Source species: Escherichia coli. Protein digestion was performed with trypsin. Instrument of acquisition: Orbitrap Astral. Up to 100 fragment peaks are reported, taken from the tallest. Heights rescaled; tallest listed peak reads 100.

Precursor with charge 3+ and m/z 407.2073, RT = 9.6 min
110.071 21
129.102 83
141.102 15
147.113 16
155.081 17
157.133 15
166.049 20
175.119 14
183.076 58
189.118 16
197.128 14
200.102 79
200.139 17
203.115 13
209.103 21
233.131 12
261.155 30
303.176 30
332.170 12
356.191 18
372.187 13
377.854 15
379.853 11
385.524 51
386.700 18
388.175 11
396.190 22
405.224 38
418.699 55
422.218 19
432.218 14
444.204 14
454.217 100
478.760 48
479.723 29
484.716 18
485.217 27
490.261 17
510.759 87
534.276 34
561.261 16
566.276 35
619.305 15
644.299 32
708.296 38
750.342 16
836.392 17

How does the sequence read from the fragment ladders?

The uncharged mass of the precursor at m/z 407.2073 (3+) is 1218.600 Da.

The y series is read from the C-terminus and starts from water plus a proton (19.018):
y1 175.119: +156.101 = R
y2 303.176: +128.057 = Q
y3 432.218: +129.042 = E
y4 561.261: +129.043 = E
y5 708.296: +147.035 = M(+15.99)
y6 836.392: +128.096 = K
Step from the final y ion to the whole peptide (MH+): 383.22 = unidentified residues

These steps get as far as (383.22 Da)KM[Oxidation]EEQR, leaving the gaps open.

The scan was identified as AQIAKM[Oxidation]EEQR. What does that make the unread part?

Gap 383.22 -> AQIA (383.217)
Whole peptide: calculated 1218.603 Da, measured 1218.600.

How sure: confident
What each peak is: 175.119 y1, 183.076 b2-NH3, 200.102 b2, 200.139 int AK, 303.176 y2, 386.700 y6-CH4SO^2, 418.699 y6^2, 422.218 y7-CH4SO^2, 432.218 y3, 454.217 y7^2, 478.760 y8-CH4SO^2, 510.759 y8^2, 561.261 y4, 566.276 y9-NH3^2, 644.299 y5-CH4SO, 708.296 y5, 836.392 y6